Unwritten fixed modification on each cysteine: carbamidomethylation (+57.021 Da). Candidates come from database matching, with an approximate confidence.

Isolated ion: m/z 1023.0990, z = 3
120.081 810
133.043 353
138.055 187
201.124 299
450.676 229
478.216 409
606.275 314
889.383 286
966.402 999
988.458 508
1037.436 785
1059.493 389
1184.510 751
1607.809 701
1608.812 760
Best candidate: LSESGFHMVACSSTGTCAFAGSTDQSEDK (0.90)
Elemental formula: C124H191N35O50S3; Calculated monoisotopic mass: 3066.2641 Da; Error: +3.6 ppm; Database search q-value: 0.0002; Protein's organism: Equus caballus; Observed mass: 3066.275 Da; Stretches of unproven order: L1-S2, E3-M8, C11-A18, G21-D24, S26-K29
Peak annotations: imm F at 120.081, imm C(cam) at 133.043, b2 at 201.124, y4 at 478.216, y5 at 606.275, b8 at 889.383, y9 at 966.402, b9 at 988.458, y10 at 1037.436, b10 at 1059.493, y11 at 1184.510

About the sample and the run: The sample was obtained from Equus caballus. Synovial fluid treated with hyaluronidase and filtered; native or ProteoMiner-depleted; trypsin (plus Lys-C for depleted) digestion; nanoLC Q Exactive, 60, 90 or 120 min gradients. Sample conditions: material: synovial fluid; extract: ProteoMiner depleted. Protease for the digest: trypsin. Note that the instrument was Q Exactive.